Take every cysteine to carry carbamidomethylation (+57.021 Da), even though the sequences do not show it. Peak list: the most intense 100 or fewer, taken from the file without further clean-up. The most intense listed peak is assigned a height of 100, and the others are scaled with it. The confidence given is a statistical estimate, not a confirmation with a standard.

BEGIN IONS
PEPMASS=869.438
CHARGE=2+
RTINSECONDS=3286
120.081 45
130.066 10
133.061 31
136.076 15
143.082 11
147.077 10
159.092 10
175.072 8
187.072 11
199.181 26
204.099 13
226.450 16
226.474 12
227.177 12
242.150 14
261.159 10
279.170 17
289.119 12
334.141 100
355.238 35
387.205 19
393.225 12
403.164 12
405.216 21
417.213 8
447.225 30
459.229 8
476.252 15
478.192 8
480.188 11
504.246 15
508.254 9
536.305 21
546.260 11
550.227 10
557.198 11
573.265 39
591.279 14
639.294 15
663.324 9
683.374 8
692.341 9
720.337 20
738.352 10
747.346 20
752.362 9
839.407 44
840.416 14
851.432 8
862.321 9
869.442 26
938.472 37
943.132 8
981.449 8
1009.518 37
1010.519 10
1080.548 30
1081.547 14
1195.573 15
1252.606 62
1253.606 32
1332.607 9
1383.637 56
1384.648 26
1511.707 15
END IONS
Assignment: LLQMGDAAVSLMDAFR
Estimated confidence: 0.99
Modifications: none | Formula: C75H124N20O23S2 | Share of listed intensity explained: 59% | Cleavages seen: 12 of 15 | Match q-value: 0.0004 | Residues whose order the peaks leave open: A14-R16
Explained peaks: {"120.08": "F immonium", "143.08": "internal AA", "187.07": "internal DA", "199.18": "a2", "227.18": "b2", "242.15": "internal LQ", "334.14": "internal DAF", "355.24": "b3", "393.23": "y3", "508.25": "y4", "639.29": "y5", "747.35": "y14-H2O^2", "752.36": "y6", "839.41": "y7", "840.42": "y7+i", "869.44": "parent^2", "938.47": "y8", "1009.52": "y9", "1010.52": "y9+i", "1080.55": "y10", "1081.55": "y10+i", "1195.57": "y11", "1252.61": "y12", "1253.61": "y12+i", "1383.64": "y13", "1384.65": "y13+i", "1511.71": "y14"}

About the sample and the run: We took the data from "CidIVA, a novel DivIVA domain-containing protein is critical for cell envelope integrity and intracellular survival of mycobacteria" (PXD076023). Experimental condition: organism: Mycobacterium smegmatis; material: cell lysate immunoprecipitate; treatment: anti-FLAG pull-down; time: 12 h growth. The protease used was trypsin. The instrument was orbitrap, and the fragmentation method was HCD.